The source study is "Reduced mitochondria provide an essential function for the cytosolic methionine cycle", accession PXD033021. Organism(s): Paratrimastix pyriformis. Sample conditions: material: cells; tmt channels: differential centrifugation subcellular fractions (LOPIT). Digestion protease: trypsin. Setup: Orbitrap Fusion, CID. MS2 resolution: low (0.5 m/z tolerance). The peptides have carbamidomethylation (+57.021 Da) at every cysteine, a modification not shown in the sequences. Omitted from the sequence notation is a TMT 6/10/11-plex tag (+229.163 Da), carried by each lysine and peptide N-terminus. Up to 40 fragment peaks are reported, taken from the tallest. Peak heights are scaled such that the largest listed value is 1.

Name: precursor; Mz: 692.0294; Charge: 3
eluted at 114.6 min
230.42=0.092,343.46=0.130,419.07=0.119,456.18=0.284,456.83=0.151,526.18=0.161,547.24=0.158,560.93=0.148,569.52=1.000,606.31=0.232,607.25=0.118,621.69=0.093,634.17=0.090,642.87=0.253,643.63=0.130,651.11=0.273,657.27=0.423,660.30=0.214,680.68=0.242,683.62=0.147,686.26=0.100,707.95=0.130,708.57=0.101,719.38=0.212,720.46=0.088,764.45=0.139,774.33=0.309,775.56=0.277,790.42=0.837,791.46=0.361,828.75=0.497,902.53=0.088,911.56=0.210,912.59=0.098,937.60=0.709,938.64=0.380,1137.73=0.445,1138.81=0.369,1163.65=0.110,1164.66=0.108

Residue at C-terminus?
Arginine, i.e. R.

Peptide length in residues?
15 residues in total.

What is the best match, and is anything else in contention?
DNFIAFPEHNIQFPR
Confidence: near certain
Other possibilities: none

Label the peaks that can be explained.
y3+ 419.07, y7++ 456.18, y4+ 547.24, y9++ 569.52, b3+ 606.31, b3+ M+1 607.25, y10++ 642.87, b9++ 651.11, y5+ 660.30, parent-H2O+++ 686.26, b10++ 707.95, b4+ 719.38, b4+ M+1 720.46, b11++ 764.45, y6+ 774.33, b5+ 790.42, b5+ M+1 791.46, b12++ 828.75, y7+ 911.56, y7+ M+1 912.59, b6+ 937.60, b6+ M+1 938.64, y9+ 1137.73, y9+ M+1 1138.81, b8+ 1163.65

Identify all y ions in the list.
y3, y4, y5, y6, y7, y9 and y10.

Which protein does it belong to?
Exo-beta-D-glucosaminidase (PAPYR_3238, A0ABQ8UQ41), residues 22 to 36.

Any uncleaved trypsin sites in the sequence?
Missed cleavages: none.